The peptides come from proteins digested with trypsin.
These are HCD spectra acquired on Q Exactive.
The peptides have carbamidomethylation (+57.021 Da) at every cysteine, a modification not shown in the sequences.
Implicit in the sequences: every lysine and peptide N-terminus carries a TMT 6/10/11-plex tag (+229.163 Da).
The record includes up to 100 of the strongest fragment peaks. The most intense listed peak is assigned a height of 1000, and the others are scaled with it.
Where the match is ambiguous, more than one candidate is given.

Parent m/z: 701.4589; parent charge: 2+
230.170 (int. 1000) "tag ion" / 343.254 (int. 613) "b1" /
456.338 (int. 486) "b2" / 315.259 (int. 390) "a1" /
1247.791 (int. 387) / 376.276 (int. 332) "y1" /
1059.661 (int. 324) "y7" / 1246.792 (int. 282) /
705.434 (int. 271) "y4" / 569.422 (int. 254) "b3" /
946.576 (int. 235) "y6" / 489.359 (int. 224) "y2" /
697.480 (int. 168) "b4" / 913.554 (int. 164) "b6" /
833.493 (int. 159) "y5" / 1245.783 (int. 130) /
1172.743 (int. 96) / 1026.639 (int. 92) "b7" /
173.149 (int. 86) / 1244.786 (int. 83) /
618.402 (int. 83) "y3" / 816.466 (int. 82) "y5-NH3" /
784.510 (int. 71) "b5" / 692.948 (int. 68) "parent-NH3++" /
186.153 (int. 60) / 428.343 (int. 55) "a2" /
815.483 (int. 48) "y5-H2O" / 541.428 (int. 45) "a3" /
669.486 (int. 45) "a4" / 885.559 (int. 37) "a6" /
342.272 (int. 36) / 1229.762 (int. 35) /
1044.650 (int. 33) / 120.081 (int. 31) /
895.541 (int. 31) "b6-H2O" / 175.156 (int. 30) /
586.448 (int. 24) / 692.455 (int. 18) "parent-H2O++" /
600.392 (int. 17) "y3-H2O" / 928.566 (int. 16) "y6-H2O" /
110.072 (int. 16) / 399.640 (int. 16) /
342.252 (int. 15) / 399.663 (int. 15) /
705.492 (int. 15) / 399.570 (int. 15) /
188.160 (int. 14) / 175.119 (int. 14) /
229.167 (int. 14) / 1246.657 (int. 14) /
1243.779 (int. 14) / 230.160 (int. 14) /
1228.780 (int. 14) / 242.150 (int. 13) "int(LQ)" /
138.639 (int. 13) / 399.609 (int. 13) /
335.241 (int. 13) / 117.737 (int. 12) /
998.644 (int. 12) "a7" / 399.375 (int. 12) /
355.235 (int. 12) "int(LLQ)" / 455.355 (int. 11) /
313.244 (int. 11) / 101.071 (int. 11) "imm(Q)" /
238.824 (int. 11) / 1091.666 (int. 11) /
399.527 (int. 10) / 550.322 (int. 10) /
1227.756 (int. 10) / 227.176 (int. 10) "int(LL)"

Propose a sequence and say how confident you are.
#1 ILLQSELK | 99%

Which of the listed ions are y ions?
y1, y2, y3, y4, y5, y6 and y7.

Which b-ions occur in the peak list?
b1, b2, b3, b4, b5, b6 and b7.